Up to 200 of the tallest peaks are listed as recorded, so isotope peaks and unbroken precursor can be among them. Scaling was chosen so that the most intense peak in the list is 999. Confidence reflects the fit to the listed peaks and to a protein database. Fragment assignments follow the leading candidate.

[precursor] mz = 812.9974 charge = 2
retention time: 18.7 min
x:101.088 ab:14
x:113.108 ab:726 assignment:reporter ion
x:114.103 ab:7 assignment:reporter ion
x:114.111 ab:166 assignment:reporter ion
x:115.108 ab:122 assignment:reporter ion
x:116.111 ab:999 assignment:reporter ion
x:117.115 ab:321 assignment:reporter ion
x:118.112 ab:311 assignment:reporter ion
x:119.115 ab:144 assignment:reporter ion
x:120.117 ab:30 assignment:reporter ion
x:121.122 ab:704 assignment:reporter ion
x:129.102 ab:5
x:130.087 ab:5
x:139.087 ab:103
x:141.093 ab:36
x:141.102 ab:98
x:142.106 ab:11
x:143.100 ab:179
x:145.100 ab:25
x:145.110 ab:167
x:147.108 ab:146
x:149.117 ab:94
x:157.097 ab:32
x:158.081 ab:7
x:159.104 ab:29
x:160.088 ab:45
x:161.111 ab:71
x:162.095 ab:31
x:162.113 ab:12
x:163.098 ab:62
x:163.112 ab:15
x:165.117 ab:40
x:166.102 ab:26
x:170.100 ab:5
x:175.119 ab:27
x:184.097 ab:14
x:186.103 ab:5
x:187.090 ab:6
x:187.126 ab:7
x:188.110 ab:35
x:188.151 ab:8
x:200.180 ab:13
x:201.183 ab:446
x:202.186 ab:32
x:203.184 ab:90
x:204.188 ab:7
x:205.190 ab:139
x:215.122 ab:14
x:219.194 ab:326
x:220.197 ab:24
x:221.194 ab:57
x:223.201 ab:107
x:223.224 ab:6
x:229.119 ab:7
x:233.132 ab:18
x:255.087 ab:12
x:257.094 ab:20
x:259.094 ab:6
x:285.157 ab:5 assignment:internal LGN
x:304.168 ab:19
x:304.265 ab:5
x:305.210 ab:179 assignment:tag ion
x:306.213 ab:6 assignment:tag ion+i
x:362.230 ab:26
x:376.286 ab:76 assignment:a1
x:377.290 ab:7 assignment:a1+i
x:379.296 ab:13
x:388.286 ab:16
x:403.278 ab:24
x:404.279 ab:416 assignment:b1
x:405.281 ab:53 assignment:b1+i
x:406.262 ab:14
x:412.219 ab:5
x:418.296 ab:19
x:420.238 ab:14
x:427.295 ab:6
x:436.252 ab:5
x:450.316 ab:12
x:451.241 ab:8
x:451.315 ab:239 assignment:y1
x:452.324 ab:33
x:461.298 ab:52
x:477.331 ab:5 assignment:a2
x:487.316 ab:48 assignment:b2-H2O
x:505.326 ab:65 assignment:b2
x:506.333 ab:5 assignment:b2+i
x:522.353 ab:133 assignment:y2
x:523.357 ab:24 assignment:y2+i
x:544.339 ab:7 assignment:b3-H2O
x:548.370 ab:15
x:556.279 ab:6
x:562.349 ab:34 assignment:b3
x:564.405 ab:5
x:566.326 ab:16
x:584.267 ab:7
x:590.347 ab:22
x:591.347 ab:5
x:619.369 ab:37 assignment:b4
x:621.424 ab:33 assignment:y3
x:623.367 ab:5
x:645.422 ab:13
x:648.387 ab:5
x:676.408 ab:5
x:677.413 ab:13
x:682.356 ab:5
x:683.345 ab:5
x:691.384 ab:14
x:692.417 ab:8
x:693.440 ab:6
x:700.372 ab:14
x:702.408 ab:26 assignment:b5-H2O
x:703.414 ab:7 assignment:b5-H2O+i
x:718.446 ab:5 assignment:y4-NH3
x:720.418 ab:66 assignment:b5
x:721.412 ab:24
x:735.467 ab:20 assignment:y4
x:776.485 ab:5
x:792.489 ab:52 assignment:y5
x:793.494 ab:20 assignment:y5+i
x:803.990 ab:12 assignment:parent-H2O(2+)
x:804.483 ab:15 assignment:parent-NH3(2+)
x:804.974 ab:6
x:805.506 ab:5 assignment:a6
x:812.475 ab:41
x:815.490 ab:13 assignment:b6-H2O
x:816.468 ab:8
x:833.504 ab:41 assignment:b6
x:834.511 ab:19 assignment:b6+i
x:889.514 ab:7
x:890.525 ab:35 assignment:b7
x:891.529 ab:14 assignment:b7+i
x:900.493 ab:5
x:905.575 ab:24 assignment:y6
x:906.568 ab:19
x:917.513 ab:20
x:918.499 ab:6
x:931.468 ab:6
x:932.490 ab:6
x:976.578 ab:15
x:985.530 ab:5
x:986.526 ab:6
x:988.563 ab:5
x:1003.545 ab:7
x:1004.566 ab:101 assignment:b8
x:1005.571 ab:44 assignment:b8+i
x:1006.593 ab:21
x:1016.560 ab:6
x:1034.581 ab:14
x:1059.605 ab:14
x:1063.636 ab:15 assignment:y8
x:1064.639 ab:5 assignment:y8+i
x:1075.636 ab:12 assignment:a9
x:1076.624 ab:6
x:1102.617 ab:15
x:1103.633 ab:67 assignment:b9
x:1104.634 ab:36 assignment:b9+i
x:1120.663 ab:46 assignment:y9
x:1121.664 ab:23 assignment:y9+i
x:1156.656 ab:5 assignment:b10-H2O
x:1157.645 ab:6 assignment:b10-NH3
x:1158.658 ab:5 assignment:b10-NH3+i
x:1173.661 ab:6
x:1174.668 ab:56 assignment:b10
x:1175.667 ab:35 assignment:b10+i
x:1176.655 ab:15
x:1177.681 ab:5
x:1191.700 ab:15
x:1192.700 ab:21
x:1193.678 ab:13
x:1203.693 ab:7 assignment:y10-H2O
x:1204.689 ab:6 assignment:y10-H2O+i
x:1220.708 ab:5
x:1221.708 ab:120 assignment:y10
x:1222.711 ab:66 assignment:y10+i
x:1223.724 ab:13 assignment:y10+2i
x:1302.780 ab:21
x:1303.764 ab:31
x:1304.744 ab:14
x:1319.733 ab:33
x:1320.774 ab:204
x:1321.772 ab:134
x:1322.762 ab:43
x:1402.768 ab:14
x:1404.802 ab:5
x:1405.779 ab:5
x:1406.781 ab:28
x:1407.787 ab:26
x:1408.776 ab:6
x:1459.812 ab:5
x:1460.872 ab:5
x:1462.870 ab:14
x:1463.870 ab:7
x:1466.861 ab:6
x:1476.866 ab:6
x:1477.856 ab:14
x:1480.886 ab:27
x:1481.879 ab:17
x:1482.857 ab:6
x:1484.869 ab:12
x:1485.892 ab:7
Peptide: [iTRAQ8plex]-VTGGTLGNVAK[iTRAQ8plex] (confidence 99%)
Modified residues: an iTRAQ 8-plex tag on the N-terminus and an iTRAQ 8-plex tag on K11
Precursor error: +2.0 ppm
Explained intensity: 59%
Cleavages seen: 10 of 10
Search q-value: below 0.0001
Measured neutral mass: 1623.980 Da
Order taken from the database: none

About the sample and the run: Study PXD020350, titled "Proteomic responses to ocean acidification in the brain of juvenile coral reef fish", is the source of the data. Species of origin: Acanthochromis polyacanthus. The sample: material: whole brain; time: juvenile, 5 weeks old; extract: protein, tryptic peptides, SCX fractionated; mixed channels: control and elevated CO2 (short-term, long-term, inter-generational) for sensitive and tolerant parental phenotypes. The peptides result from digestion with trypsin. MS used: Q Exactive HF.